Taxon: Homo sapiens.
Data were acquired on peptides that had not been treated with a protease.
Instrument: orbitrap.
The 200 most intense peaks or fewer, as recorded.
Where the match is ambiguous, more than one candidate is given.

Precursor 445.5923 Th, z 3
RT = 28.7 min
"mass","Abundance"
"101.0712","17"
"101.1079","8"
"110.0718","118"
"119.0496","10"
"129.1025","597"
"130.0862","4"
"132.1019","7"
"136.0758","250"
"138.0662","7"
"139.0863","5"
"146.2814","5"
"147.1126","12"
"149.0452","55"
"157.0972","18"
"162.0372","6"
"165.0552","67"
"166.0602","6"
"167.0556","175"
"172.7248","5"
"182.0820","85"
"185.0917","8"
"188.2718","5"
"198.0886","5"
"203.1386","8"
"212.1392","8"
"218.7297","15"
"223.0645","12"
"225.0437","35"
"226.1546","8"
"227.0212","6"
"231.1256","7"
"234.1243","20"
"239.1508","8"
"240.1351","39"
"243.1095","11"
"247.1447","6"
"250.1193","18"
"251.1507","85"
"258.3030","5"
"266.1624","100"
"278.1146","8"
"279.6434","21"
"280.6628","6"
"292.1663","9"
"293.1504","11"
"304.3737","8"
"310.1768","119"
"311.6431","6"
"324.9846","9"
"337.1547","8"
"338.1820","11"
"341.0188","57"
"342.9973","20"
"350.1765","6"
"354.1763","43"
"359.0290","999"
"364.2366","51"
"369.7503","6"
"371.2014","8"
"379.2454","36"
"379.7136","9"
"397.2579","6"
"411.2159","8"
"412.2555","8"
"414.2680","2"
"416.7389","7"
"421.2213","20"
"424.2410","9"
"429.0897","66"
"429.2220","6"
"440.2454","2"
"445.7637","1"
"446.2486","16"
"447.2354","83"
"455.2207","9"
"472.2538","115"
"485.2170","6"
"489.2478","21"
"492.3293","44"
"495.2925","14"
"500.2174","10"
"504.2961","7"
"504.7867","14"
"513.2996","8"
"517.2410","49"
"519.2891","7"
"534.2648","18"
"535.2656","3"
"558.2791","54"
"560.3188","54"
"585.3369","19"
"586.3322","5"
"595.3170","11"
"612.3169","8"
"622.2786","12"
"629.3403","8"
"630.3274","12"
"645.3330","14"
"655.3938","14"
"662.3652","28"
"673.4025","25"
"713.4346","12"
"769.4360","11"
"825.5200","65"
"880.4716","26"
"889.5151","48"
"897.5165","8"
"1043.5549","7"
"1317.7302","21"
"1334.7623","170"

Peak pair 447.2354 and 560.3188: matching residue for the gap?
The distance between the peaks is 113.0834, which fits the residue mass of leucine or isoleucine (L/I), 113.0841.

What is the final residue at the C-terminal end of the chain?
Y, tyrosine.

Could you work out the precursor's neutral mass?
1333.755 Da, calculated as (m/z − 1.00728) × 3.

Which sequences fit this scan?
KQNYKILHKY [secure]

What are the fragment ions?
mz,ion
101.07,Imm-Q
101.11,a1
110.07,Imm-H
136.08,Imm-Y
182.08,y1
239.15,b2-H2O
240.14,b2-NH3
280.66,y4^2+
292.17,y2-H2O
293.15,y2-NH3
310.18,y2
354.18,b3-NH3
364.24,int ILH
371.20,b3
379.25,int LHK
379.71,b6-NH3^2+
429.22,y3-H2O
447.24,y3
492.33,int KILH
504.30,b8-H2O^2+
504.79,b8-NH3^2+
513.30,b8^2+
517.24,b4-NH3
519.29,int NYKI
534.26,b4
535.27,b4 isotope
560.32,y4
595.32,y9-NH3^2+
645.33,b5-NH3
662.37,b5
673.40,y5
1334.76,precursor

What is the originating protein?
Intraflagellar transport protein 172 homolog (IFT172, Q9UG01), residues 1436 to 1445.

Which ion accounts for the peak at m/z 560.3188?
Peak at m/z 560.3188, assigned y4: the last 4 residues (LHKY), charge 1+.

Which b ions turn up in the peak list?
b3, b4, b5 and b8.

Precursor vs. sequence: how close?
Using the theoretical m/z of 445.5908, one obtains an error of +3.3 ppm.